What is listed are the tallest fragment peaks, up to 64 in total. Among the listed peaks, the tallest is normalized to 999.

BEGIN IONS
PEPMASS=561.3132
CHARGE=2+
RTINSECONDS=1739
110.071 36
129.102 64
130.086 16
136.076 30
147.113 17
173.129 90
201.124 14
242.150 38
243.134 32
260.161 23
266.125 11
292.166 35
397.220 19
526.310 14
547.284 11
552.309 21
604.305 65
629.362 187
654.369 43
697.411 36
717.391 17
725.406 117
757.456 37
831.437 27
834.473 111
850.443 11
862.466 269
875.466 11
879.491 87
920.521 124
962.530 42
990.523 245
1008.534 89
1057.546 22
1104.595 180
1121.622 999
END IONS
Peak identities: imm H (110.07); y2-H2O (242.15); y2-NH3 (243.13); y2 (260.16); y3 (397.22); b4 (526.31); precursor-H2O++ (552.31); b5 (654.37); a6 (697.41); b6 (725.41); a7 (834.47); b7 (862.47); a8 (962.53); b8 (990.52); precursor (1121.62)
Interpretation: RQQLQAHQL, probability 0.99
Formula: C47H80N18O14
Monoisotopic mass: 1120.6101 Da
Precursor mass error: +1.5 ppm
Source protein: TLE family member 5 (TLE5, Q08117)
Protein positions: 124-132
Protein's organism: Homo sapiens
Measured neutral mass: 1120.612 Da
Order not fixed by the main ion series: R1-L4

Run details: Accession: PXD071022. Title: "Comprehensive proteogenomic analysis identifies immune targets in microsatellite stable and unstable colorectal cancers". Source species: Homo sapiens. Experimental condition: material: primary tumor tissue (colon); clinical group: gastrointestinal stromal tumor; extract: HLA class I peptides (W6/32 immunoprecipitation). Proteolytic digestion was not part of the sample preparation. Mass spectrometer used: Orbitrap Ascend.